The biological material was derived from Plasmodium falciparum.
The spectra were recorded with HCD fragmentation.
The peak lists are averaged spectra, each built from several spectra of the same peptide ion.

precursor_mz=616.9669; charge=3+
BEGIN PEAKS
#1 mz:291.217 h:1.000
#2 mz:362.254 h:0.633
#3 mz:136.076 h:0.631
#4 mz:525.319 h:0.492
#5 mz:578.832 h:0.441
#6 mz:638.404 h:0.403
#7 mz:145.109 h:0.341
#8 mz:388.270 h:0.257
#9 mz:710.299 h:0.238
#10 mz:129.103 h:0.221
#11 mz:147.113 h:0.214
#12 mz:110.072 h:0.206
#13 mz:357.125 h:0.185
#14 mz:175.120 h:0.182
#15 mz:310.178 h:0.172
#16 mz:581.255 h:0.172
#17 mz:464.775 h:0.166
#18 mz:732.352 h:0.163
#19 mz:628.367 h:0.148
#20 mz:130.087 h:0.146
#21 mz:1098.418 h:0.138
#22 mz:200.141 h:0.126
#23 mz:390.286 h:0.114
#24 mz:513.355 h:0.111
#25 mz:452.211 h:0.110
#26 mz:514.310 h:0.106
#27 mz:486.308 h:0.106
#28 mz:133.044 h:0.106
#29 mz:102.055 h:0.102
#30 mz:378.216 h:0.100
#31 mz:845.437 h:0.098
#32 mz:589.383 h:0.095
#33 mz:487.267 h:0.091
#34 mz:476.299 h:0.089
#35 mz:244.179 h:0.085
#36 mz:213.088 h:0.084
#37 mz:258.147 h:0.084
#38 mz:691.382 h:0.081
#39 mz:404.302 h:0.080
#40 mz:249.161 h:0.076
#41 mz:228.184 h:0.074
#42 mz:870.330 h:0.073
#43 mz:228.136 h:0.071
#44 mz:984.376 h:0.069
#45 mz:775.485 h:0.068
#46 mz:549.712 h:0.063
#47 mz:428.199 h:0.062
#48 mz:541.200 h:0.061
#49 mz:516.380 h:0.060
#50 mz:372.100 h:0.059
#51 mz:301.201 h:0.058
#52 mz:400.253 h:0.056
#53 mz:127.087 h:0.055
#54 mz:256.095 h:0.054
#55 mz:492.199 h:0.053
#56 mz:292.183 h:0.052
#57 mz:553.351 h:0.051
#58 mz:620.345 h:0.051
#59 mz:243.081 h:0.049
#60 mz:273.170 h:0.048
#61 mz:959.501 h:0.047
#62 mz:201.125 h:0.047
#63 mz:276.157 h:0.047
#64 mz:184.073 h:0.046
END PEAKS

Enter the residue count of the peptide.
Length: 12 residues.

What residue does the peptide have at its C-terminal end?
Residue: lysine (K).

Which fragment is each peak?
mz,ion
291.22,y1
362.25,y2
525.32,y3
638.40,y4
292.18,b1
452.21,b2
581.26,b3
710.30,b4
870.33,b5
984.38,b6
1098.42,b7
200.14,int NI-CO
228.14,int NI
102.06,imm(E)
133.04,imm(C(cam))
136.08,imm(Y)
145.11,cleaved tag

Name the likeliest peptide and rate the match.
- (+144.10)-FC(+57.02)EEC(+57.02)NNILYAK(+144.10) 99%

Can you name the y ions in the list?
y1, y2, y3 and y4.

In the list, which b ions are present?
b1, b2, b3, b4, b5, b6 and b7.

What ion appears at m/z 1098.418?
m/z 1098.418 represents b7, namely the first 7 residues (FCEECNN), charge 1+.